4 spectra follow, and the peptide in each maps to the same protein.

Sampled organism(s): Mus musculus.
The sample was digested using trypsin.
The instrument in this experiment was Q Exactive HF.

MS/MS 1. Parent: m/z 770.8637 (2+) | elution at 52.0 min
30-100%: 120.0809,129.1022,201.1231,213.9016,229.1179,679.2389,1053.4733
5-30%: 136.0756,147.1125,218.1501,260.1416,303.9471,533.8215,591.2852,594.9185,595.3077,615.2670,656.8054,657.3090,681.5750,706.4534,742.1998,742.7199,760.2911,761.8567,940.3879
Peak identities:
147.11: y1
218.15: y2
595.31: y5
940.39: y8
1053.47: y9
591.29: y10++
656.81: y11++
229.12: b2
129.10: y1-H2O
201.12: a2
761.86: p-H2O++
260.14: int(MK)
120.08: immonium F
Possible peptides:
1. EVMKLDDDETFAK - 0.99

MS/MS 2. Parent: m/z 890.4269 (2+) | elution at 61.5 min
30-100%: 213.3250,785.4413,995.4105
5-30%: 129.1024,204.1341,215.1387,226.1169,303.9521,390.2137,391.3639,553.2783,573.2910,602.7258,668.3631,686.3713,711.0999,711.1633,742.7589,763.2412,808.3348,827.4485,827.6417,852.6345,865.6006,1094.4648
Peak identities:
204.13: y2
390.21: y3
553.28: y4
995.41: y8
215.14: b2
573.29: b5
686.37: b6
785.44: b7
129.10: y1-H2O
668.36: b6-H2O
Possible peptides:
1. LTDDKLVPDDDYWGK - 0.99

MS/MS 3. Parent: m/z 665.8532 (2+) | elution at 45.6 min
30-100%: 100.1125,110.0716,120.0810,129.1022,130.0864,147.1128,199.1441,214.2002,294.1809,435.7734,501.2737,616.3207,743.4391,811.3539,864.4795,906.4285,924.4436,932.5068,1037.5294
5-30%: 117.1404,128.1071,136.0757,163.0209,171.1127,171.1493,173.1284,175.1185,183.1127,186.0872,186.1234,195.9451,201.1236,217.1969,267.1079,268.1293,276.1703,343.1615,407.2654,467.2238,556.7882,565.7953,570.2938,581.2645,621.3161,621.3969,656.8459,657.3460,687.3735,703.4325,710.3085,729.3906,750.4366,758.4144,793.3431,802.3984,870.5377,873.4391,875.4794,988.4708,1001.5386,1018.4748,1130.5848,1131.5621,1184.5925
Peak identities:
147.11: y1
294.18: y2
407.27: y3
621.40: y5
750.44: y6
864.48: y7
1001.54: y8
501.27: y8++
1130.58: y9
565.80: y9++
616.32: y10++
201.12: b2
467.22: b4
581.26: b5
710.31: b6
811.35: b7
924.44: b8
1037.53: b9
1184.59: b10
129.10: y1-H2O
130.09: y1-NH3
276.17: y2-H2O
556.79: y9-H2O++
183.11: b2-H2O
793.34: b7-H2O
906.43: b8-H2O
173.13: a2
656.85: p-H2O++
657.35: p-NH3++
267.11: int(EH)
110.07: immonium H
120.08: immonium F
Possible peptides:
1. VTEHNETILFK - 0.99

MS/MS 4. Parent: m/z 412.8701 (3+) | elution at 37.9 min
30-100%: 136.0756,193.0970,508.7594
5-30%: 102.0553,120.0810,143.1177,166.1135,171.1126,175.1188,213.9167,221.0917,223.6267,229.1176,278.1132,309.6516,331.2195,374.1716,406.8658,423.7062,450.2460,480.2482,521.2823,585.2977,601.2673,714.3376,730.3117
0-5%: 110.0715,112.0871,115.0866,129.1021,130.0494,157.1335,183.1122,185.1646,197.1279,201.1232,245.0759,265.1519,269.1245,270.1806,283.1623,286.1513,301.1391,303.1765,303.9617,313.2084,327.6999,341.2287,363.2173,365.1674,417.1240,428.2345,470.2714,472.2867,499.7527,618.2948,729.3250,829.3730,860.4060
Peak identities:
175.12: y1
331.22: y2
166.11: y2++
223.63: y3++
618.29: y5
309.65: y5++
374.17: y6++
423.71: y7++
480.25: y8++
508.76: y9++
221.09: b2
278.11: b3
313.21: y2-H2O
428.23: y3-H2O
601.27: y5-NH3
301.14: y5-NH3++
729.33: y6-H2O
730.31: y6-NH3
365.17: y6-H2O++
829.37: y7-NH3
499.75: y9-H2O++
193.10: a2
406.87: p-H2O+++
143.12: int(GL-CO)
171.11: int(GL)
201.12: int(VE-CO)
229.12: int(VE)
270.18: int(GLV)
417.12: int(EGDD)
102.06: immonium E
112.09: immonium R-NH3
136.08: immonium Y
Possible peptides:
1. GYGLVEGDDRR - 0.99
Likely also present: RLAEDEAFQR, charge 3, m/z 412.21; its peaks: y2 303.18, b3 341.23, y3 450.25, b4 470.27, y4 521.28, b5 585.30, b6 714.34

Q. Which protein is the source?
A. Supervillin (Svil, Q8K4L3).